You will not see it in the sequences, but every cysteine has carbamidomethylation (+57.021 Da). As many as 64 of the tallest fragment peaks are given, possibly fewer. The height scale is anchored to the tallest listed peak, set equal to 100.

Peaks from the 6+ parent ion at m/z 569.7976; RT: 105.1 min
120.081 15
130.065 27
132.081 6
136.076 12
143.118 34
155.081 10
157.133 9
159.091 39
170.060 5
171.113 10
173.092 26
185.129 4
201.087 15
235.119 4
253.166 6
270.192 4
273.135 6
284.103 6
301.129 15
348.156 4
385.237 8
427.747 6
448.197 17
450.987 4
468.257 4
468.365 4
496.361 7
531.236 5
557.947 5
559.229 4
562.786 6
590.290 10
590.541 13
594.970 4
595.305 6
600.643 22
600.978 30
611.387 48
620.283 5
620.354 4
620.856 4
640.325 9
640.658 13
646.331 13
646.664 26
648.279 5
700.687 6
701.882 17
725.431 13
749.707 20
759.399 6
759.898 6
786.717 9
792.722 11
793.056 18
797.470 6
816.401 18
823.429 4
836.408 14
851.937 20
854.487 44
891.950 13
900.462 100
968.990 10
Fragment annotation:
mz,ion
900.462,y15^2+
611.387,b5
854.487,b7
159.091,imm(W)
143.118,internal GL-28
600.978,y15^3+ iso1
646.664,y16^3+ iso1
173.092,internal AE-28
600.643,y15^3+
851.937,y14^2+
749.707,y18^3+
793.056,y19^3+ iso1
816.401,y20^3+
448.197,internal FYH
701.882,y11^2+
120.081,imm(F)
301.129,internal YH
201.087,internal AE
891.950,y15-17^2+
646.331,y16^3+
136.076,imm(Y)
792.722,y19^3+
171.113,internal GL
968.990,y16^2+
155.081,internal PG
157.133,internal LA-28
496.361,b4
759.898,y12^2+ iso1
759.399,y12^2+
700.687,y17^3+
273.135,internal YH-28
797.470,b6
427.747,b7^2+
253.166,b2-17
823.429,y13^2+
468.257,y11^3+
270.192,b2
235.119,internal HP
468.365,a4
185.129,internal LA
348.156,internal AEF
620.856,y10^2+ iso1
620.354,y10^2+
Potential peptides:
1) LRLIDWGLAEFYHPGQDYNVRVASRYFK	99%
Formula: C160H233N43O41; Share of listed intensity explained: 80%; Cleavages seen: 16 of 27

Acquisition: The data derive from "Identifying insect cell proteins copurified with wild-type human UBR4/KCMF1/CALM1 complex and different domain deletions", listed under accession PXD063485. Derived from Trichoplusia ni. Proteins were proteolysed with trypsin. MS2 spectra: HCD, acquired on Orbitrap Exploris 480.